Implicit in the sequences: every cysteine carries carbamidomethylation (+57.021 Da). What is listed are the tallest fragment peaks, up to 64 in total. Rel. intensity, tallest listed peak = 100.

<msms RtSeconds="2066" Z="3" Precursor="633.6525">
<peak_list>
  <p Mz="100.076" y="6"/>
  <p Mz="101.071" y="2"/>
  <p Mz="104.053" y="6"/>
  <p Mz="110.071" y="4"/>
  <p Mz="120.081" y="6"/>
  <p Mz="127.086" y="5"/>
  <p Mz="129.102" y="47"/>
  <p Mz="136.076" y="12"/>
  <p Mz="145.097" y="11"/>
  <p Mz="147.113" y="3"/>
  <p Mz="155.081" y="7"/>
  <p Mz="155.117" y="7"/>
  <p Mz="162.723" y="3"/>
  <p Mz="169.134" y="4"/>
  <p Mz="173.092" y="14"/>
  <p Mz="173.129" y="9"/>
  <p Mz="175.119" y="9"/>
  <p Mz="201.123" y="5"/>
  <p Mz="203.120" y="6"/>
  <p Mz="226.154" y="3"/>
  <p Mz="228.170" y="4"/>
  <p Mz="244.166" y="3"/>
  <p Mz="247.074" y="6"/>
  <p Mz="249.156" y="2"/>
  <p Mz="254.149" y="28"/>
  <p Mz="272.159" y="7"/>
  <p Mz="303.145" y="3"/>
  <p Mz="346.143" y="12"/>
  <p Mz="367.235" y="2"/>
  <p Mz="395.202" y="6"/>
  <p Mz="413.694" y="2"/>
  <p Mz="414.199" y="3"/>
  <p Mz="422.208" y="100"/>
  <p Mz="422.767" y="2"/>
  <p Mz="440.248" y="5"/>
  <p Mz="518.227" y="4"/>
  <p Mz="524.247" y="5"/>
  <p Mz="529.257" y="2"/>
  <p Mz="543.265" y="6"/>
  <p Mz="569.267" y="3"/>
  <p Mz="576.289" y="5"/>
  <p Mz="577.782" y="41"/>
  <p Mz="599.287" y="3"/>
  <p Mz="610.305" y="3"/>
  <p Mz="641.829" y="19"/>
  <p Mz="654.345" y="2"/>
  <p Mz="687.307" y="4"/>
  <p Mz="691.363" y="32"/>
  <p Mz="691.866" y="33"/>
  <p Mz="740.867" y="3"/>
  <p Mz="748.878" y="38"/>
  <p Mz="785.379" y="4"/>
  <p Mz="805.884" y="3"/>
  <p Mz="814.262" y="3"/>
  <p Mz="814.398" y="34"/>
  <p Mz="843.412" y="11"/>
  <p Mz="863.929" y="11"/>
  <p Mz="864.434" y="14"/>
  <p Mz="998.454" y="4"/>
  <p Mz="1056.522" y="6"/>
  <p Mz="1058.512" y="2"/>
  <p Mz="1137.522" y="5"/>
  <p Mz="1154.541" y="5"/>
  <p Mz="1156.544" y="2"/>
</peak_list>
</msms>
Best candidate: ATVMDVKPVDYREYGR
Match confidence: near certain, 99%
PTMs: none
Molecular formula: C83H131N23O26S
Monoisotopic mass: 1897.9356 Da
Source protein: Replication protein A 70 kDa DNA-binding subunit (RPA1, P27694)
Species: Homo sapiens
Neutral mass: 1897.936 Da
Residues the ladder does not order: A1-T2, V9-D10, Y14-G15
Ions assigned:
175.119	y1
395.202	y3
524.247	y4
843.412	y6
422.208	y6++
529.257	y8++
577.782	y9++
641.829	y10++
691.363	y11++
748.878	y12++
814.398	y13++
543.265	y13+++
863.929	y14++
576.289	y14+++
173.092	b2
272.159	b3
518.227	b5
610.305	b11++
413.694	y6-NH3++
1137.522	y9-NH3
569.267	y9-NH3++
805.884	y13-NH3++
155.081	b2-H2O
254.149	b3-H2O
599.287	b6-H2O
145.097	a2
244.166	a3
173.129	int. TV-CO
201.123	int. TV
226.154	int. KP
228.170	int. VK
247.074	int. MD
346.143	int. VMD
440.248	int. DVKP
104.053	immonium M
136.076	immonium Y
691.866	y11++ 13C
864.434	y14++ 13C

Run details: The sample was taken from Homo sapiens. The sample: treatment: untreated. The peptides result from digestion with trypsin. The instrument in this experiment was Orbitrap Exploris 240; ions were fragmented by HCD.